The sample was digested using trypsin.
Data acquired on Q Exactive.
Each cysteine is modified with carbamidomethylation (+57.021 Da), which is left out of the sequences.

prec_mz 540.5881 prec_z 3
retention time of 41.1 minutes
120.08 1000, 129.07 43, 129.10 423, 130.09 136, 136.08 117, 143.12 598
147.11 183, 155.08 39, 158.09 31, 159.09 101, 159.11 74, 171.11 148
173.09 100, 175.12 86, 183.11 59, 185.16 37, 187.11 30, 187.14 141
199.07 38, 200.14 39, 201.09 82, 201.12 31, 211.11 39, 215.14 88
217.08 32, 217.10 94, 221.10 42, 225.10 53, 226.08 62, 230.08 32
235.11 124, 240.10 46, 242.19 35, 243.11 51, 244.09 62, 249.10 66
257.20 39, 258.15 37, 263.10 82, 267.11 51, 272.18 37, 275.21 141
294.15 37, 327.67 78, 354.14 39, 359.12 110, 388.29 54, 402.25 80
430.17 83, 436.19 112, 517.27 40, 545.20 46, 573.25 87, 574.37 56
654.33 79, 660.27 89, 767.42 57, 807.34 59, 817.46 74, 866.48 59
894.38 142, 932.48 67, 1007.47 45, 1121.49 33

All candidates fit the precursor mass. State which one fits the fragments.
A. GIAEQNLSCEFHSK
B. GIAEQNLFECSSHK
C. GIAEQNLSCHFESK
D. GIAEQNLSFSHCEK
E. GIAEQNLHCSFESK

Select D (GIAEQNLSFSHCEK).

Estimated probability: 99%
Identified fragments: 120.08: immonium F; 129.10: y1-H2O; 130.09: y1-NH3; 143.12: a2; 147.11: y1; 171.11: b2; 173.09: internal AE-CO; 183.11: internal LS-H2O; 201.09: internal AE; 201.12: internal LS; 217.10: internal SF-H2O; 225.10: internal SH; 235.11: internal SF; 243.11: internal QN; 258.15: y2-H2O; 436.19: y3; 573.25: y4; 660.27: y5; 807.34: y6; 894.38: y7; 1007.47: y8; 1121.49: y9